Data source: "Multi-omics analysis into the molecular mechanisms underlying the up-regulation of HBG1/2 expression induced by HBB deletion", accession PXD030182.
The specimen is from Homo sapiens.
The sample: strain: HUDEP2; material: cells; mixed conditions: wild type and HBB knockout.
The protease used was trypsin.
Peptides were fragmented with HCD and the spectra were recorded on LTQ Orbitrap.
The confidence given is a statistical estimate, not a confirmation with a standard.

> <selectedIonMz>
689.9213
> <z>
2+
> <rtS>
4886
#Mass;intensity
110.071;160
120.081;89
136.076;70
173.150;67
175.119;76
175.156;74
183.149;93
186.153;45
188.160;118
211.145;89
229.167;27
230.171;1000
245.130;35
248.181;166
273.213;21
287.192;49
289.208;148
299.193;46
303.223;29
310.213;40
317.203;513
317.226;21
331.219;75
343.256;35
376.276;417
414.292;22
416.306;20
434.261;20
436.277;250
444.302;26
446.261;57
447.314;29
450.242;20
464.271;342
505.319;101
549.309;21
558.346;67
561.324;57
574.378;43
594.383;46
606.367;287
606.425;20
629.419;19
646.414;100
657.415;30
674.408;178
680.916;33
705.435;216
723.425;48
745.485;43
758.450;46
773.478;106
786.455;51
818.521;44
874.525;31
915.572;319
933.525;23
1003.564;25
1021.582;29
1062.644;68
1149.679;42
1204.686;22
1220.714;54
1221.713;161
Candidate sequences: {"(+229.16)-SFPIVTEK(+229.16)": "99%"}
Molecular formula: C59[13C]8H109N11[15N]2O17 | Theoretical neutral mass: 1377.8273 Da | Mass error: +0.5 ppm | Protein match: N-acetyltransferase ESCO2 (ESCO2, Q56NI9) | Precursor neutral mass: 1377.828 Da
Matched peaks: 230.171 whole tag, 317.203 b1, 376.276 y1, 464.271 b2, 915.572 y6, 606.367 y3, 436.277 a2, 705.435 y4, 674.408 b4, 289.208 a1, 773.478 b5, 505.319 y2, 646.414 a4, 183.149 int(PI-CO), 211.145 int(PI), 120.081 immonium F, 1062.644 y7, 561.324 b3, 446.261 b2-H2O, 818.521 y5, 745.485 a5, 310.213 int(PIV), 245.130 int(FP), 680.916 parent-H2O^2, 874.525 b6, 1003.564 b7
Probable second peptide in the scan: (+229.16)-TINVEFAK(+229.16), charge 2, m/z 690.42; its peaks: 444.302 b2, 447.314 y2, 558.346 b3, 594.383 y3, 657.415 b4, 723.425 y4, 786.455 b5, 933.525 b6